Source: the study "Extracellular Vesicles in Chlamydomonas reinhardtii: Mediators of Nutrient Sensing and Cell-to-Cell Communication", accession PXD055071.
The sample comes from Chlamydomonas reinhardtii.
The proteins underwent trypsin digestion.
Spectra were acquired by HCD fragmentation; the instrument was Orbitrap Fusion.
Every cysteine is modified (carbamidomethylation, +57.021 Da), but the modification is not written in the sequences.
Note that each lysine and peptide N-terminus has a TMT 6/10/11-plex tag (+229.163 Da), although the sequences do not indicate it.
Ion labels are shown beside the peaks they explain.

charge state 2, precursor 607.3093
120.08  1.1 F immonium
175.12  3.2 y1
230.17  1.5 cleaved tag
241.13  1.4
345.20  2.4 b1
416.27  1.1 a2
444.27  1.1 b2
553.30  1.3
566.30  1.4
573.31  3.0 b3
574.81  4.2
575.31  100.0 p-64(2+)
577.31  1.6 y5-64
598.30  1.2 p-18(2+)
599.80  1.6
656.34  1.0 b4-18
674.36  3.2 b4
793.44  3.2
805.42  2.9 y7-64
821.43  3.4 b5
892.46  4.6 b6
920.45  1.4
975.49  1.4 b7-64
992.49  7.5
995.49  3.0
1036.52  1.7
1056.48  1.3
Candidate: DVETFAM[Oxidation]R 0.99
PTMs: oxidation on M7; Theoretical neutral mass: 1212.6012 Da; Mass error: +2.4 ppm; Share of listed intensity explained: 83%; Backbone bonds with an ion: 7 of 7; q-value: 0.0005; Source protein: Serine hydroxymethyltransferase (shmt, Q8W4V3); Location: 498-505; Protein's organism: Chlamydomonas reinhardtii